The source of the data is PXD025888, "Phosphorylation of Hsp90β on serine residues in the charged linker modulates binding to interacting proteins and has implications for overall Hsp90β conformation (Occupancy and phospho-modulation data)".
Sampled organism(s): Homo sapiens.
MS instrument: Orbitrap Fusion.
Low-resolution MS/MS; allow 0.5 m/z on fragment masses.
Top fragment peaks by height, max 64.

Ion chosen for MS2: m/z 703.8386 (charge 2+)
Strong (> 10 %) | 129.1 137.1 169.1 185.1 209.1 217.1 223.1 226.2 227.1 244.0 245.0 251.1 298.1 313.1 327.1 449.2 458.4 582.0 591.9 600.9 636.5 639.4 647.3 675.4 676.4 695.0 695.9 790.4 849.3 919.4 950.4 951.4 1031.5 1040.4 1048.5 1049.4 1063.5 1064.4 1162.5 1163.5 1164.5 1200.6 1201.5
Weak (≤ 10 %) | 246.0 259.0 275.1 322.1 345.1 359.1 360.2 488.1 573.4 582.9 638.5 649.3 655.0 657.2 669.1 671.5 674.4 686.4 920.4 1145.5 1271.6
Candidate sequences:
1. IMNEEDPEK(+8.01)QR(+10.01), probability 99%
Modifications: a heavy SILAC label on K9 and a heavy SILAC label on R11; Formula: C44[13C]12H93N11[15N]6O22S; Monoisotopic mass: 1405.6626 Da; Precursor error: +0.0 ppm; Bonds covered: 9 of 10; From protein: PAT complex subunit CCDC47 (CCDC47, Q96A33); Position in protein: 444-454; Organism: Homo sapiens; Precursor neutral mass: 1405.663 Da; Order not shown by the fragments: P7-E8
Marked peaks: [(185.1, "y1+"), (313.1, "y2+"), (449.2, "y3+"), (675.4, "y5+"), (790.4, "y6+"), (919.4, "y7+"), (1048.5, "y8+"), (1162.5, "y9+"), (582.0, "y9++"), (647.3, "y10++"), (245.0, "b2+"), (359.1, "b3+"), (488.1, "b4+"), (1145.5, "y9-NH3+"), (638.5, "y10-H2O++"), (227.1, "b2-H2O+"), (217.1, "a2+"), (695.0, "prec-H2O++"), (676.4, "y5+ isotope"), (920.4, "y7+ isotope"), (1049.4, "y8+ isotope"), (1163.5, "y9+ isotope")]